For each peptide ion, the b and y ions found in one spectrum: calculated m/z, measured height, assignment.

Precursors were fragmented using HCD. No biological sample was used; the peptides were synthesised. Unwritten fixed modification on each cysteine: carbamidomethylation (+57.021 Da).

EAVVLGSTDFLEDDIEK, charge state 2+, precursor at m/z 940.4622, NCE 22
147.113	3	y1+
201.087	12	b2+
276.155	5	y2+
300.155	37	b3+
389.239	2	y3+
399.224	41	b4+
504.266	4	y4+
512.308	36	b5+
569.329	11	b6+
619.293	8	y5+
656.361	5	b7+
684.812	1	y12++
741.354	10	y13++
748.336	12	y6+
757.409	2	b8+
790.888	22	y14++
840.422	8	y15++
861.420	7	y7+
872.436	3	b9+
875.941	3	y16++
1008.488	9	y8+
1019.504	4	b10+
1123.515	14	y9+
1132.589	4	b11+
1224.563	15	y10+
1261.631	1	b12+
1311.595	21	y11+
1368.617	100	y12+
1481.701	47	y13+
1491.685	1	b14+
1580.769	13	y14+
1733.812	1	b16+

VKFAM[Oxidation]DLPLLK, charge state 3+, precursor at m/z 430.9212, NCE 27
147.113	11	y1+
228.171	6	b2+
235.670	21	y4++
260.197	25	y2+
297.159	2	b5++
354.673	17	b6++
373.281	9	y3+
423.244	2	y7++
446.276	2	b4+
458.762	1	y8++
470.334	100	y4+
532.296	2	y9++
583.418	5	y5+
593.312	2	b5+
596.344	31	y10++
698.445	9	y6+
708.339	48	b6+
821.423	4	b7+
845.480	2	y7+
916.517	2	y8+
1063.586	1	y9+

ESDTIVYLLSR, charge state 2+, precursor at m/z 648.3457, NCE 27
175.119	3	y1+
217.082	6	b2+
262.151	11	y2+
332.109	3	b3+
375.235	13	y3+
433.157	9	b4+
488.319	18	y4+
546.241	6	b5+
645.309	3	b6+
651.382	60	y5+
750.451	100	y6+
863.535	24	y7+
964.583	11	y8+
1079.609	11	y9+
1166.642	2	y10+

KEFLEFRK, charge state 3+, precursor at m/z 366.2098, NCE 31
147.113	8	y1+
225.645	19	y3++
258.145	10	b2+
303.214	20	y2+
346.708	8	y5++
405.213	25	b3+
420.242	6	y6++
450.282	100	y3+
475.758	9	b7++
484.764	6	y7++
518.297	7	b4+
579.325	90	y4+
692.409	57	y5+

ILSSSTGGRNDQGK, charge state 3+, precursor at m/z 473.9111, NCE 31
147.113	3	y1+
204.134	5	y2+
227.175	10	b2+
332.193	6	y3+
416.207	1	y8++
466.731	4	y9++
510.247	9	y10++
553.763	12	y11++
597.279	100	y12++
653.821	26	y13++
774.385	1	y7+
831.407	5	y8+
932.454	3	y9+
1019.486	3	y10+

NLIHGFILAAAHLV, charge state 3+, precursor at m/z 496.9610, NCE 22
118.086	2	y1+
228.134	6	b2+
255.655	3	y5++
268.153	1	b5++
291.174	18	y6++
341.687	4	b6++
347.716	29	y7++
368.229	5	y3+
398.229	11	b7++
439.266	17	y4+
454.771	15	b8++
478.277	2	b4+
490.290	8	b9++
510.303	55	y5+
574.832	3	y11++
581.341	100	y6+
629.856	2	b12++
631.374	24	y12++
682.367	30	b6+
686.398	2	b13++
687.916	3	y13++
694.425	32	y7+
795.451	74	b7+
908.535	18	b8+
979.572	2	b9+
1011.599	1	y10+

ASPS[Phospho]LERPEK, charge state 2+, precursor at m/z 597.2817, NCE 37
147.113	43	y1+
159.076	47	b2+
276.155	8	y2+
373.208	56	y3+
386.222	8	y6++
529.309	61	y4+
561.763	5	y9++
658.352	100	y5+
771.436	96	y6+
821.355	3	b7+

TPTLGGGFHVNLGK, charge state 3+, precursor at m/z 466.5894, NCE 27
147.113	7	y1+
199.108	30	b2+
204.134	9	y2+
300.155	5	b3+
317.218	3	y3+
334.198	9	y6++
407.732	1	y7++
413.239	3	b4+
431.261	9	y4+
434.719	4	b9++
436.243	4	y8++
464.754	12	y9++
484.253	3	b10++
493.264	100	y10++
530.330	14	y5+
541.275	5	b11++
549.806	55	y11++
600.330	54	y12++
626.328	1	b13++
648.857	14	y13++
667.389	8	y6+
928.500	3	y9+
985.521	15	y10+

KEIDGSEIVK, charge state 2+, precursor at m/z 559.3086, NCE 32
147.113	45	y1+
246.181	36	y2+
258.145	14	b2+
359.265	11	y3+
371.229	15	b3+
486.256	16	b4+
630.309	7	b6+
632.361	40	y6+
747.388	56	y7+
759.352	45	b7+
860.472	100	y8+
872.436	45	b8+
971.504	30	b9+
989.515	82	y9+